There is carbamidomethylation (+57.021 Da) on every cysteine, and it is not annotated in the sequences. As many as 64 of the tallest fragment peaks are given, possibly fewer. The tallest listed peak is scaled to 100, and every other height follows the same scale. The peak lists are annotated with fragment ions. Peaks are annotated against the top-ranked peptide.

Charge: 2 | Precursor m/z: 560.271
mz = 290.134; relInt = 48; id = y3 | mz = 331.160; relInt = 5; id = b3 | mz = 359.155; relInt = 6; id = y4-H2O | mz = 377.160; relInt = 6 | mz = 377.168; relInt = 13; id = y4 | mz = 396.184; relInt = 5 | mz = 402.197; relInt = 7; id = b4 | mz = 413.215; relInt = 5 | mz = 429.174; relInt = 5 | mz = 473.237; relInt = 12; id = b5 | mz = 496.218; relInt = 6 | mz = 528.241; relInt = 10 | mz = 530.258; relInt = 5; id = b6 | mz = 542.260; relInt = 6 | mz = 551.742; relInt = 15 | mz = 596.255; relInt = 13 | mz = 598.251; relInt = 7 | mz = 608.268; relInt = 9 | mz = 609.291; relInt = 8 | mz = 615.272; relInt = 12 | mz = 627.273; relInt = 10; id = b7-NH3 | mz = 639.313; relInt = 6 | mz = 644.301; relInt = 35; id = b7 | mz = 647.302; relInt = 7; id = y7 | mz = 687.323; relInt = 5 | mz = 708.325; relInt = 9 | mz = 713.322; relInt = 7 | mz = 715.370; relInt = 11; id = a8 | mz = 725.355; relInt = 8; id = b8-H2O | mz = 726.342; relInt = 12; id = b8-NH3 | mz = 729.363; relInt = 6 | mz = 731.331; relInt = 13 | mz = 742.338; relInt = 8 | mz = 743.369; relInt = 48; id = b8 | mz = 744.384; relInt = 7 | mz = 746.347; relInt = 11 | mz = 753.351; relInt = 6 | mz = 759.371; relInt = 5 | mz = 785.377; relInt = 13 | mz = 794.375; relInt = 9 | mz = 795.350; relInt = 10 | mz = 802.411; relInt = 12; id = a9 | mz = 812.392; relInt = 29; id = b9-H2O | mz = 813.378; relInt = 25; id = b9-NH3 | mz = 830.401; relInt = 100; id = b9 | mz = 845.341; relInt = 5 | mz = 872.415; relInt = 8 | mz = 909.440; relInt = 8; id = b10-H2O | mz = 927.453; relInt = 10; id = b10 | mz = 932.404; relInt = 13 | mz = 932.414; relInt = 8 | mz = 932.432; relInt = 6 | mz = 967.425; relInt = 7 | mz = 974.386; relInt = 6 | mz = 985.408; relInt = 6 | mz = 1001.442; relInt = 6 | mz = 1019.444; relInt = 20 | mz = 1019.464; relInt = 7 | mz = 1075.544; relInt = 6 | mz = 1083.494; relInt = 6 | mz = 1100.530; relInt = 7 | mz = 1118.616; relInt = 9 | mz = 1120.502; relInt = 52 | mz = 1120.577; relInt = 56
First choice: SKDAAGNVSPSS [very high]
Formula: C44H74N14O20 | Calculated monoisotopic mass: 1118.5204 Da | Matched intensity: 48% | Bond coverage: 8 of 11 | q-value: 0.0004 | Order not shown by the fragments: S1-D3

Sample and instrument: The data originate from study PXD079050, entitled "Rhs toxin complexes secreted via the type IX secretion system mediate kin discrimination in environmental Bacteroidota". Origin (species): Chryseobacterium nematophagum. The enzyme used for digestion was trypsin. Source instrument: timsTOF HT.